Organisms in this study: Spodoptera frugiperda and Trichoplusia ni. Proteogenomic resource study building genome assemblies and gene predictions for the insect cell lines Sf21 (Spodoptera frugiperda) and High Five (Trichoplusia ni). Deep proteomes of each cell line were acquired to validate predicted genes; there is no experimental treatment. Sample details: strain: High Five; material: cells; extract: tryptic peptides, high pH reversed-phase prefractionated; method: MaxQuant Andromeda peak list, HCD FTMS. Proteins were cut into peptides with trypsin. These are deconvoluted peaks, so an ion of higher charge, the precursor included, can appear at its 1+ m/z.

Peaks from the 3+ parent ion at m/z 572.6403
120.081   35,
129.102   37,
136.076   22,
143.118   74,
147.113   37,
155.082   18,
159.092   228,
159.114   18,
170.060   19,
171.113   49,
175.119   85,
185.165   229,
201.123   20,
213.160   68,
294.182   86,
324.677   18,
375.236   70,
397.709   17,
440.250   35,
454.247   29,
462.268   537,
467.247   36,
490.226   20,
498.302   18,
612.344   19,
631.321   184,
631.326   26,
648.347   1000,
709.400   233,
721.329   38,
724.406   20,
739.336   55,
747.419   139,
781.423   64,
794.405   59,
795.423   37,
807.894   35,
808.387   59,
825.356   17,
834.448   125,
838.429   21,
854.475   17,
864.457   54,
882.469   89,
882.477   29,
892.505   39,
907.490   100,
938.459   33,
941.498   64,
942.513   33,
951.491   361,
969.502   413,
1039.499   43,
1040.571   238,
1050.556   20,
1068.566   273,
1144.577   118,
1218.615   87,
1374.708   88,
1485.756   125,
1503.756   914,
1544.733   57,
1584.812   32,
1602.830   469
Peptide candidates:
1. LVERPEGTSVWSSLR (confident)
Modified residues: none; Elemental formula: C75H122N22O24; Share of listed intensity explained: 78%; Bonds covered: 12 of 14; Observed mass: 1714.899 Da
Identified fragments: 175.119 [y1] | 375.236 [y3] | 462.268 [y4] | 648.347 [y5] | 324.677 [y5++] | 747.419 [y6] | 834.448 [y7] | 1218.615 [y11] | 1374.708 [y12] | 1503.756 [y13] | 1602.830 [y14] | 213.160 [b2] | 498.302 [b4] | 724.406 [b6] | 781.423 [b7] | 882.469 [b8] | 969.502 [b9] | 1068.566 [b10] | 631.321 [y5-NH3] | 1485.756 [y13-H2O] | 1584.812 [y14-H2O] | 864.457 [b8-H2O] | 951.491 [b9-H2O] | 1050.556 [b10-H2O] | 185.165 [a2] | 854.475 [a8] | 1040.571 [a10] | 201.123 [internal SL] | 159.092 [imm. W]